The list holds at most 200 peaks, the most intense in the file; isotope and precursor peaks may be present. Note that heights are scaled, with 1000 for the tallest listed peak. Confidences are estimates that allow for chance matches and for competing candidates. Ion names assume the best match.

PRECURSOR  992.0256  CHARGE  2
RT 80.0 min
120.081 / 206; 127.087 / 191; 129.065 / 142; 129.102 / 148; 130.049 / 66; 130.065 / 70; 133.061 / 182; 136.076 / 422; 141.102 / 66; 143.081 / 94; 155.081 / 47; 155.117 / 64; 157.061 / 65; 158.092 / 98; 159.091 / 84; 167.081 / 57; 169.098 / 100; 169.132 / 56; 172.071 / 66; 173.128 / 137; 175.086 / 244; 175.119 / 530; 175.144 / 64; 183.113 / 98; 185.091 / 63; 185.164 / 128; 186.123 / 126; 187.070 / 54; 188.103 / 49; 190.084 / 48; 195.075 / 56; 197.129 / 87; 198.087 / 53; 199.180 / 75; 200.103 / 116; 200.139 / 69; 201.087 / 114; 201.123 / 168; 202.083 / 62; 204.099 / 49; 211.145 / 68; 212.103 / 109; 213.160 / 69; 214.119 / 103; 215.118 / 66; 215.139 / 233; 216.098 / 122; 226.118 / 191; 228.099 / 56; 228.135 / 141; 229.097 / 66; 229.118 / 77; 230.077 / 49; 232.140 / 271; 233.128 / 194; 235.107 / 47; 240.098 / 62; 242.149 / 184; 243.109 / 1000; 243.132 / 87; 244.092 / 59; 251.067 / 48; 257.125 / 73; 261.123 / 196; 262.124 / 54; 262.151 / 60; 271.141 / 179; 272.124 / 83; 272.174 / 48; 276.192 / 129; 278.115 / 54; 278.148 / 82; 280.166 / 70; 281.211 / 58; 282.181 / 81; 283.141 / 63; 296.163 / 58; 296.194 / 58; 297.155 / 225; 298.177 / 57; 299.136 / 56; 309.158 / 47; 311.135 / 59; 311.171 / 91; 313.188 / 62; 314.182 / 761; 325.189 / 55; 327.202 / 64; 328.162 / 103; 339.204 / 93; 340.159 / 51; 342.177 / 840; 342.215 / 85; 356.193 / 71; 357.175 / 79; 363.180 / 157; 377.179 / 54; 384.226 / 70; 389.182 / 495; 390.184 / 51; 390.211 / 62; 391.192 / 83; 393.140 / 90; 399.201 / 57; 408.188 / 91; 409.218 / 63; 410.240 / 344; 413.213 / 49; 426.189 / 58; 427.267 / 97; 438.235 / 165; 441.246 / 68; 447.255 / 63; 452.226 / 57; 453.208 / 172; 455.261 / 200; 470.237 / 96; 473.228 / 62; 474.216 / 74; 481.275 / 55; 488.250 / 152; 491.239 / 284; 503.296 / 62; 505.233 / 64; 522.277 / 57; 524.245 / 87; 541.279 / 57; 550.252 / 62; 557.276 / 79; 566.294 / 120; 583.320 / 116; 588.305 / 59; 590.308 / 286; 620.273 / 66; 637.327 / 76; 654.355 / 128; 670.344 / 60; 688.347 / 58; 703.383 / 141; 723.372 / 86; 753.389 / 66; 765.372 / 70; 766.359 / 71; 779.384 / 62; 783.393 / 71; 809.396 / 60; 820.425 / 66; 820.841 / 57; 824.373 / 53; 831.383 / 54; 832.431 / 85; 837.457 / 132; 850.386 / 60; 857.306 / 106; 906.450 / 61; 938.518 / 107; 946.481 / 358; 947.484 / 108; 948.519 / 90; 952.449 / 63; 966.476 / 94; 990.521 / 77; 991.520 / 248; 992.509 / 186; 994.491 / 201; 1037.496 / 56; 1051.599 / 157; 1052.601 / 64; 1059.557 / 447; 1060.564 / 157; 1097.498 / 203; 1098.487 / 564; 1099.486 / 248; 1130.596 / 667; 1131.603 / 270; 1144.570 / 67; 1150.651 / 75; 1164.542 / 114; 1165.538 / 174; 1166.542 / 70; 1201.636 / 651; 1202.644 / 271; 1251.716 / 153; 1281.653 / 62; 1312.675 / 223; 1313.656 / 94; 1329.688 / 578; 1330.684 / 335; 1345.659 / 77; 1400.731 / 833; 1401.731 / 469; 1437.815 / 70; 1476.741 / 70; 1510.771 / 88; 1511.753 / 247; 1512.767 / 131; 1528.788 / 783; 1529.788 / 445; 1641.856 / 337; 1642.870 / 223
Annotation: y1 +R = 175.12 | y2 +G = 232.14 | y3 +M = 363.18 | y4 +Q = 491.24 | y5 +V = 590.31 | y6 +I = 703.38 | y7 +E = 832.43 | y8 +N = 946.48 | y9 +L = 1059.56 | y10 +A = 1130.60 | y11 +A = 1201.64 | y12 +Q = 1329.69 | y13 +A = 1400.73 | y14 +Q = 1528.79 | y15 +I = 1641.86 | b2 +AG = 129.07 | b3 +N = 243.11 | b4 +V = 342.18 | b5 +I = 455.26 | b6 +Q = 583.32 | b7 +A = 654.36 | y1-17 = 158.09 | y4-18 = 473.23 | y4-17 = 474.22 | y12-17 = 1312.68 | y14-18 = 1510.77 | y14-17 = 1511.75 | b5-17 = 438.24 | b6-17 = 566.29 | b7-17 = 637.33 | a4 = 314.18 | a5 = 427.27 | int. AA = 143.08 | int. GN = 172.07 | int. VI-28 = 185.16 | int. NV-28 = 186.12 | int. QA = 200.10 | int. LN-28 = 200.14 | int. VI = 213.16 | int. NV = 214.12 | int. EI-28 = 215.14 | int. NE-28 = 216.10 | int. LN = 228.14 | int. IQ = 242.15 | int. EI = 243.13 | int. NE = 244.09 | int. GNV = 271.14 | int. IQA = 313.19 | int. NVI = 327.20 | int. QAQ = 328.16 | int. LNE = 357.18 | int. GNVI = 384.23 | int. QAQA = 399.20 | int. IQAQ = 441.25 | y8 13C = 947.48 | y9 13C = 1060.56 | y10 13C = 1131.60 | y11 13C = 1202.64 | y12 13C = 1330.68 | y13 13C = 1401.73 | y14-17 13C = 1512.77 | y14 13C = 1529.79 | y15 13C = 1642.87
Proposed peptides:
  AGNVIQAQAALNEIVQMGR [99%]
Mods: none; Monoisotopic mass: 1982.0367 Da; Bonds covered: 17 of 18; Order not fixed by the main ion series: A1-G2

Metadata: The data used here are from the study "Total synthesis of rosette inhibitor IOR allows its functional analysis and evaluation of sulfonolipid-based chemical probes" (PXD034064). Protease for the digest: trypsin.